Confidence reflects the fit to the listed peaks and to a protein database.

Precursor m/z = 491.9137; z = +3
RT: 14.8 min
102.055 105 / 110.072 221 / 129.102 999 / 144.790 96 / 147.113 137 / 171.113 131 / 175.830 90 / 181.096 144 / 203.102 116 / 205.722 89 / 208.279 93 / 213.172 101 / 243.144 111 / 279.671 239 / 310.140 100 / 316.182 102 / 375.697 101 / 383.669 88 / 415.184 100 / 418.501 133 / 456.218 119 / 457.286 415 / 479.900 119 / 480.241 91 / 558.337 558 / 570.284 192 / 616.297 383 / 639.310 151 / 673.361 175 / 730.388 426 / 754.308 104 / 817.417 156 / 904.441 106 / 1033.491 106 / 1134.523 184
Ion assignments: y1 at 147.113; y4 at 457.286; y5 at 558.337; y5++ at 279.671; y6 at 673.361; y7 at 730.388; y8 at 817.417; y9 at 904.441; y10 at 1033.491; y11 at 1134.523; y12++ at 616.297; b2 at 243.144; b5 at 570.284; y1-H2O at 129.102; b6-H2O at 639.310; int(PTES) at 415.184; imm. E at 102.055
Best candidate: KNPTESSGN[Deamidated]TGRPK, 0.99
Molecular formula: C59H100N20O24; Precursor error: -1.8 ppm; Backbone bonds with an ion: 10 of 13; From protein: Metabotropic glycine receptor (Gpr158, Q8C419)

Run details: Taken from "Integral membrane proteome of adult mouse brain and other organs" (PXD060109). Species sampled: Mus musculus. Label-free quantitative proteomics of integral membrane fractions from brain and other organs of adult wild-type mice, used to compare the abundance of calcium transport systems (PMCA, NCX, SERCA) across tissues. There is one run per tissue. Recorded for this sample: genotype: wild type; material: forebrain; extract: integral membrane fraction (carbonate-extracted); time: adult. Cleaved with trypsin.